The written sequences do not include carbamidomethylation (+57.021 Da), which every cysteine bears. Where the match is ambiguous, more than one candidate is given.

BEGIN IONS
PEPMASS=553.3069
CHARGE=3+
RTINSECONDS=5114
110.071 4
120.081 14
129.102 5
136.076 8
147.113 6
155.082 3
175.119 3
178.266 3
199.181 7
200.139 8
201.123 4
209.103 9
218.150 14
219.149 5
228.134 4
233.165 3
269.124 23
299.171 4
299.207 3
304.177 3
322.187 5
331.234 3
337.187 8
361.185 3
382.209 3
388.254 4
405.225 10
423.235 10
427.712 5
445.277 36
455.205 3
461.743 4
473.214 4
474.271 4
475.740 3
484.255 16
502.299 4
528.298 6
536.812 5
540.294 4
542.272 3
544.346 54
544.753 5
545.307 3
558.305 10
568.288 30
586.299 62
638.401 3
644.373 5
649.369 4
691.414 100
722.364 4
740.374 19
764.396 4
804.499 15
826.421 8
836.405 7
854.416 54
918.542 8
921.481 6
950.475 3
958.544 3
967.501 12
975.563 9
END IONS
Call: HALTYPGNIFVGGIAK - high
Formula: C78H120N20O20
Calculated mass: 1656.8988 Da
Explained intensity: 88%
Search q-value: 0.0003
Protein match: Uncharacterized RNA-binding protein YGR250C (YGR250C, P53316)
Order not fixed by the main ion series: H1-A2
Explained peaks: imm(H) (110.07) | imm(F) (120.08) | y1-H2O+ (129.10) | imm(Y) (136.08) | y1+ (147.11) | int. PG (155.08) | y2-H2O+ (200.14) | y2-NH3+ (201.12) | b2+ (209.10) | y2+ (218.15) | int. NI (228.13) | int. PGN (269.12) | int. GGIA (299.17) | b3-H2O+ (304.18) | b3+ (322.19) | y3+ (331.23) | int. FVGG (361.19) | int. PGNI (382.21) | y4+ (388.25) | b4-H2O+ (405.23) | b4+ (423.24) | b8++ (427.71) | y5+ (445.28) | int. NIFV (474.27) | b9-NH3++ (475.74) | b9++ (484.26) | y11-NH3++ (528.30) | y11++ (536.81) | y6+ (544.35) | a5+ (558.31) | b5-H2O+ (568.29) | b5+ (586.30) | y7+ (691.41) | b7-H2O+ (722.36) | b7+ (740.37) | y8+ (804.50) | a8+ (826.42) | b8-H2O+ (836.41) | b8+ (854.42) | y9+ (918.54) | b9-NH3+ (950.48) | y10-NH3+ (958.54) | b9+ (967.50) | y10+ (975.56)

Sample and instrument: The specimen is from Saccharomyces cerevisiae. Purified proteins crosslinked with BS3 (or EDC/NHS), resolved by SDS-PAGE, bands reduced, alkylated, digested with GluC plus trypsin or trypsin only; EASY-Spray 50 cm C18 nanoLC, Orbitrap Fusion Lumos, high/high MS and MS2 in Orbitrap. Experimental condition: material: recombinant full-length Sgo1 with condensin holo-complex; treatment: BS3 crosslinking; extract: gel band, GluC then trypsin digest. Cleaved with trypsin. Source instrument: Orbitrap Fusion Lumos.